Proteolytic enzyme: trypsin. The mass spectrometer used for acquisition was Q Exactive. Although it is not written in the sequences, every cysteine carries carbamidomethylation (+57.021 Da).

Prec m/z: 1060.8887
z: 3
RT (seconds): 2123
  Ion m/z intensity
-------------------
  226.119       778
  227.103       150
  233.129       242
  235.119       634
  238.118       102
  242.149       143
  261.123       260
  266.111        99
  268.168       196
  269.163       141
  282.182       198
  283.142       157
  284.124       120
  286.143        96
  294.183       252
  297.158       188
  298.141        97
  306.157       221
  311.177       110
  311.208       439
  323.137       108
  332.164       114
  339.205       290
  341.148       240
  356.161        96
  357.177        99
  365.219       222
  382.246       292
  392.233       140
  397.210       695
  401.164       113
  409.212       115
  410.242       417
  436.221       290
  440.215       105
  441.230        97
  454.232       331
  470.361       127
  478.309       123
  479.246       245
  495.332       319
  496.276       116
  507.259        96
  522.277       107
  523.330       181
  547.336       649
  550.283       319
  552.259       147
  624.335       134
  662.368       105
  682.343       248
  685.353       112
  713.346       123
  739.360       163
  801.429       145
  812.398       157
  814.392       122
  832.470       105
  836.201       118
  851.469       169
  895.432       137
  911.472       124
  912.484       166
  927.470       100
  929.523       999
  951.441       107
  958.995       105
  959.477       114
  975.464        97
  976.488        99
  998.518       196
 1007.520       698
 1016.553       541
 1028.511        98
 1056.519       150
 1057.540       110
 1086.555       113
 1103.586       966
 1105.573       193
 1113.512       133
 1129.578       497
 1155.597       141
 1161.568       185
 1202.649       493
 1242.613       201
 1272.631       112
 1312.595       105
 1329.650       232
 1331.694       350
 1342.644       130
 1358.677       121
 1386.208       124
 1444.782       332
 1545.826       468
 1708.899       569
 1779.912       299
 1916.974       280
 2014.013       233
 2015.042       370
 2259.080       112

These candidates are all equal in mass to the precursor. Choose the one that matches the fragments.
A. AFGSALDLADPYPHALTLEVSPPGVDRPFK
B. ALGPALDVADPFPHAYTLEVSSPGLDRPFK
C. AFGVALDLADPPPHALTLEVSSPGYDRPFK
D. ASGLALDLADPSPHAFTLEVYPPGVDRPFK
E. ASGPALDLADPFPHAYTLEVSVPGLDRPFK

B
Compare the matched b and y ions: 4 for A, 24 for B, 9 for C, 4 for D and 6 for E.

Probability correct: 99%
Fragment ions:
ion	m/z
y8	929.523
y10	1103.586
int. GPA	226.119
y18++	1007.520
int. PALD	397.210
y4	547.336
int. PH	235.119
y15	1708.899
y9	1016.553
y20++	1129.578
y11	1202.649
y14	1545.826
a4	311.208
b5	410.242
y12	1331.694
y13	1444.782
a6	495.332
y16	1779.912
a5	382.246
b4	339.205
y17	1916.974
y2	294.183
y18	2014.013
y24++	1329.650
int. PHA	306.157
int. PAL	282.182
int. LGP	268.168
y18-H2O++	998.518
b6	523.330
y8-NH3	912.484
b3	242.149
b5-H2O	392.233
y25++	1386.208
int. PFPHAY	713.346
int. ADP	284.124
int. PALDV	496.276
y10-NH3	1086.555
int. DVAD	401.164
y17++	958.995
y7	832.470
y5	662.368
int. DVA	286.143